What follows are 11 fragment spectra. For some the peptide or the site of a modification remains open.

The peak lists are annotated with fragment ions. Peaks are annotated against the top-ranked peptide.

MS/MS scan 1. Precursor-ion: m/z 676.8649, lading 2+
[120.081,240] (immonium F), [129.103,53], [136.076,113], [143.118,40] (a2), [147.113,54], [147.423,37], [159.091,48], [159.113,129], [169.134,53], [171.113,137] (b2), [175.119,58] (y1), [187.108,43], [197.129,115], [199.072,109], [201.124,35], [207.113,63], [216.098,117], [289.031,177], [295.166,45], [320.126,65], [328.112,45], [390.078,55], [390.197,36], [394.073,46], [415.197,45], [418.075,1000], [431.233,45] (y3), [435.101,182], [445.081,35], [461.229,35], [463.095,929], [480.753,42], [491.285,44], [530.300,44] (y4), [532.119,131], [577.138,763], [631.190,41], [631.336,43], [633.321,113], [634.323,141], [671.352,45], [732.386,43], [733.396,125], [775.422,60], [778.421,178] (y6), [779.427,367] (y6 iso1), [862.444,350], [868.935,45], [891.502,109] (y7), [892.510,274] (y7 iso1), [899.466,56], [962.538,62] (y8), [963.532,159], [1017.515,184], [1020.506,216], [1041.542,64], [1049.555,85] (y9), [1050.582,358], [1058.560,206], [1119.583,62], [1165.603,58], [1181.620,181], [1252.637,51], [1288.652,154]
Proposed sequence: VAMSALTFVQQR as its M+2 isotope
Assignment confidence: 0.90
Modified residues: none
Molecular formula: C59H99N17O17S
Share of listed intensity explained: 18%

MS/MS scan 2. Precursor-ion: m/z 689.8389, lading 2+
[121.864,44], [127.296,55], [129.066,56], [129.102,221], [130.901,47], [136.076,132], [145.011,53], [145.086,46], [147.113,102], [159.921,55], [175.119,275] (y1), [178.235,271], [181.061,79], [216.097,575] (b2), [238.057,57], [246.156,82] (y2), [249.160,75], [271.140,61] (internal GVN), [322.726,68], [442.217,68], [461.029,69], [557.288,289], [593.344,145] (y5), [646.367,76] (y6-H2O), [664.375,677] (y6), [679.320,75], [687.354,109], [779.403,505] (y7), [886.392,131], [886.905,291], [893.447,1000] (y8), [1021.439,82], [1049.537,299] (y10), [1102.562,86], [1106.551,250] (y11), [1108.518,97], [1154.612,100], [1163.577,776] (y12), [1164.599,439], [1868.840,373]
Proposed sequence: SQGGGVNN(+0.98)ASFLAR
Assignment confidence: 0.99
Modified residues: deamidation on N8
Molecular formula: C57H91N19O21
Precursor error: -0.3 ppm
Share of listed intensity explained: 57%

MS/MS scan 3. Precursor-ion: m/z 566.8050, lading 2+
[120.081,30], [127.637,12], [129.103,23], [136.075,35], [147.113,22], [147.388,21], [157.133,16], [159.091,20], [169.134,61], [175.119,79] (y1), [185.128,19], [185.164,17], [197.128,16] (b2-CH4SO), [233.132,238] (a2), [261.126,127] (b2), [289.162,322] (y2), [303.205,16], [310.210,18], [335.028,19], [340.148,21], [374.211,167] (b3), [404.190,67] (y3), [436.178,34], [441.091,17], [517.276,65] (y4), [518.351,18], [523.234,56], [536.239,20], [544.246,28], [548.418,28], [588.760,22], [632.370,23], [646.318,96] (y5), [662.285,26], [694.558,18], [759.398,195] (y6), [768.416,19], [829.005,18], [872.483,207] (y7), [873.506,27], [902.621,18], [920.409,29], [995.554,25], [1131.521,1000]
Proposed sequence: M(+15.99)ILLEIN(+0.98)NR
Assignment confidence: 0.95
Modified residues: oxidation on M1 and deamidation on N7
Molecular formula: C48H85N13O16S
Precursor error: -0.3 ppm
Share of listed intensity explained: 47%

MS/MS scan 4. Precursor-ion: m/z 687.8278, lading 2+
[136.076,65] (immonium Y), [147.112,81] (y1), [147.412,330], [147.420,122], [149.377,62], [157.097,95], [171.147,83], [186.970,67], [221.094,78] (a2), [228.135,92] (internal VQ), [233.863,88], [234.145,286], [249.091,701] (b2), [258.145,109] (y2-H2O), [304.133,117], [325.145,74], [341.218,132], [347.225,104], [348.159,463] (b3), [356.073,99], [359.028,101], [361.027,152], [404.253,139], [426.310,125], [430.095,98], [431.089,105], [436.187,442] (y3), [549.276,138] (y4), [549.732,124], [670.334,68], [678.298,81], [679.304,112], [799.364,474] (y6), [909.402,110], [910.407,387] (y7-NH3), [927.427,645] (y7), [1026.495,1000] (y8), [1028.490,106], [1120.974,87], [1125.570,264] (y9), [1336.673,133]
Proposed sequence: M(+15.99)TVVQSYIC(+57.02)EK as its M+1 isotope
Assignment confidence: 0.99
Modified residues: oxidation on M1 and carbamidomethylation on C9
Molecular formula: C58H96N14O20S2
Share of listed intensity explained: 61%

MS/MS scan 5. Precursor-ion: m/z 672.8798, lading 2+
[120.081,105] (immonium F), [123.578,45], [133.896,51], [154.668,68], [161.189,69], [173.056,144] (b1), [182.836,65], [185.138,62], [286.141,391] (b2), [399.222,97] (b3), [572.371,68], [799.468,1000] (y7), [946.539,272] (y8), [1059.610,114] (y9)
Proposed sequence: (+43.01)-EILFPVLDVTR
Assignment confidence: 0.40

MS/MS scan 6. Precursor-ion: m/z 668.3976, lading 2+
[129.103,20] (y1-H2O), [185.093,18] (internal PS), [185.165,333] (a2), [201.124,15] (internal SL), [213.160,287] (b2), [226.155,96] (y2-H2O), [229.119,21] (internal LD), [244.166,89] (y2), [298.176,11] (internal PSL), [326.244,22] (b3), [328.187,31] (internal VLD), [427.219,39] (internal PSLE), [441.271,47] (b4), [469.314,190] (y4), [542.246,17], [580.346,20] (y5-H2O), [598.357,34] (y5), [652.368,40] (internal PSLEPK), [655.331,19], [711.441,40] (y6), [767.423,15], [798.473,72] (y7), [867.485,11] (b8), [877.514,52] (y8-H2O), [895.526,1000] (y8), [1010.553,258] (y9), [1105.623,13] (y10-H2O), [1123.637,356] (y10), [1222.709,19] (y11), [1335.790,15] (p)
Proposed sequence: LVLDPSLEPKPK
Assignment confidence: 0.99
Modified residues: none
Molecular formula: C62H106N14O18
Precursor error: -0.2 ppm
Share of listed intensity explained: 98%

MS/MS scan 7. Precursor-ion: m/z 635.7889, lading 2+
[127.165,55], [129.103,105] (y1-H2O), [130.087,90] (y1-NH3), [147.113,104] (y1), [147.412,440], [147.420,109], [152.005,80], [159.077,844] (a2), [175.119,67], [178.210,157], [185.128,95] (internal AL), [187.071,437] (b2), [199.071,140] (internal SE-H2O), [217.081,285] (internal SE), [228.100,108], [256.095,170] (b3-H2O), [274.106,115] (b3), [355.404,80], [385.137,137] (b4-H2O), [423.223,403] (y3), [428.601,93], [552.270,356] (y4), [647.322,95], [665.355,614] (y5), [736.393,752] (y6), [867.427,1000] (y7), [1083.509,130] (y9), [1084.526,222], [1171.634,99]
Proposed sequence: DASEMALEFEK as its M+1 isotope
Assignment confidence: 0.99
Modified residues: none
Molecular formula: C54H84N12O21S
Share of listed intensity explained: 78%

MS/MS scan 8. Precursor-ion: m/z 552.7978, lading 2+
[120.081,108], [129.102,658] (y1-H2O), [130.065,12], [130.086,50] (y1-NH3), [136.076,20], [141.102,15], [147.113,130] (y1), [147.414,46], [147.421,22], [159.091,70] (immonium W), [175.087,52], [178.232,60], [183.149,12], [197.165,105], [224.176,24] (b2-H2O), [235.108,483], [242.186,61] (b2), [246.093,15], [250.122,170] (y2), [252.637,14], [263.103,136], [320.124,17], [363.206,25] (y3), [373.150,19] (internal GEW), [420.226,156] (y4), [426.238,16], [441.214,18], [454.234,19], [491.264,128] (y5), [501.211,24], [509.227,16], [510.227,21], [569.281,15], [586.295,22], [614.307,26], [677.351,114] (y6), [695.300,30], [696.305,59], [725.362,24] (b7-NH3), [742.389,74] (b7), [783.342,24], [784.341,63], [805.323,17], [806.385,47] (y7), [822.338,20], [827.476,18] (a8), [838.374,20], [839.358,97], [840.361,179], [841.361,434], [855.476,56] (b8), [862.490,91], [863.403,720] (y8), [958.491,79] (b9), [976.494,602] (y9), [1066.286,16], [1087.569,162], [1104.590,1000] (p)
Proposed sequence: KLGEWAGLCK
Assignment confidence: 0.99
Modified residues: none
Molecular formula: C50H81N13O13S
Precursor error: +1.2 ppm
Share of listed intensity explained: 63%

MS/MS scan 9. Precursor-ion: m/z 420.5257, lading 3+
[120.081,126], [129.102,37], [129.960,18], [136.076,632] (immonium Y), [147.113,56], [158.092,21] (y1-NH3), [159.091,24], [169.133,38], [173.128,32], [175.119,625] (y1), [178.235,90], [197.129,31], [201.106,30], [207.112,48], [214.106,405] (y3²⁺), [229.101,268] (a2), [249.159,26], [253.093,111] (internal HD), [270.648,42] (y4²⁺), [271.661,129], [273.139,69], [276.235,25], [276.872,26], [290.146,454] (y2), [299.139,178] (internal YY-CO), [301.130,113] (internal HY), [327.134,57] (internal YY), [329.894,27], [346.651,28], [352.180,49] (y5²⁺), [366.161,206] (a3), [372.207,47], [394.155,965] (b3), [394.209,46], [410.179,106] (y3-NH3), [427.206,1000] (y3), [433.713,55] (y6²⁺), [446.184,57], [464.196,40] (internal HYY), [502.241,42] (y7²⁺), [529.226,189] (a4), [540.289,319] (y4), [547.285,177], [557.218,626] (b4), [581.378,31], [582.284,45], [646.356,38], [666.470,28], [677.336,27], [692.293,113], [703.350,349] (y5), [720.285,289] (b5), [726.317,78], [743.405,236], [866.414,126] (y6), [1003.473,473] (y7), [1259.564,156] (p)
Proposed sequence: C(+39.99)LHYYIHDR
Assignment confidence: 0.75

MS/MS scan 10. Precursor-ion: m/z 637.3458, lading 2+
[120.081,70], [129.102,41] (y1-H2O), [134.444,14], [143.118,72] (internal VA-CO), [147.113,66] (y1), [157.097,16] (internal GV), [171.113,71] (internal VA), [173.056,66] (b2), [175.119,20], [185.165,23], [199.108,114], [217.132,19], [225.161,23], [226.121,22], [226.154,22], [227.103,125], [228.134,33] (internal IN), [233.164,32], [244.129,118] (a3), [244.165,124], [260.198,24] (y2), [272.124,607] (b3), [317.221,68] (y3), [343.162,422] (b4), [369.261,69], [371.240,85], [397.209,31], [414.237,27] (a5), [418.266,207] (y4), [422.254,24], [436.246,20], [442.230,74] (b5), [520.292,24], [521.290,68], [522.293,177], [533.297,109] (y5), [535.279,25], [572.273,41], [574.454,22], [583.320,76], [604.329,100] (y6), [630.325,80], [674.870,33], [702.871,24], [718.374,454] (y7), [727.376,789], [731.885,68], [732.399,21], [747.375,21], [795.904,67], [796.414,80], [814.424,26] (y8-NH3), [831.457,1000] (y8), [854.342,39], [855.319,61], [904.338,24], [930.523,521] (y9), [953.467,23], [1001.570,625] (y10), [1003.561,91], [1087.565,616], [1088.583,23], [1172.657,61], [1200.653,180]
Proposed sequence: DGVAVINADTGLK as its M+1 isotope
Assignment confidence: 0.99
Modified residues: none
Molecular formula: C54H93N15O20
Share of listed intensity explained: 57%

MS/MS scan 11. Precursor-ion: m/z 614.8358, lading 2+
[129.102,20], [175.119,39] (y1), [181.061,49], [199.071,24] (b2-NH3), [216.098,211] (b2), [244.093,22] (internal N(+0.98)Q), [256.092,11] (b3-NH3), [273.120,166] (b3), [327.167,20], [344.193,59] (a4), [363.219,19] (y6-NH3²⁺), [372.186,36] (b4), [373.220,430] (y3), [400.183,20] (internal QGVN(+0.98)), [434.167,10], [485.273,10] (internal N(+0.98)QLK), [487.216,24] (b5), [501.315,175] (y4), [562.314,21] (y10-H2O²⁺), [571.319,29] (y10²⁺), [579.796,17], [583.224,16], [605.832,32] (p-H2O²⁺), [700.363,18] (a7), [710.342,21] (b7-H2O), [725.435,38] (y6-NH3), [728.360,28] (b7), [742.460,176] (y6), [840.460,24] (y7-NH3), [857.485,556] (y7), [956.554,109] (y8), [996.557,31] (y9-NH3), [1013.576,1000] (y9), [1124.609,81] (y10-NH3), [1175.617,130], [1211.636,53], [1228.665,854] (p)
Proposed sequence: SQGVN(+0.98)QLKPTR
Assignment confidence: 0.99
Modified residues: deamidation on N5
Molecular formula: C51H89N17O18
Precursor error: -0.1 ppm
Share of listed intensity explained: 93%

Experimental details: Organisms in this study: Spodoptera frugiperda and Trichoplusia ni. The digesting enzyme was trypsin. Charge deconvolution was applied to those fragments whose charge was readable.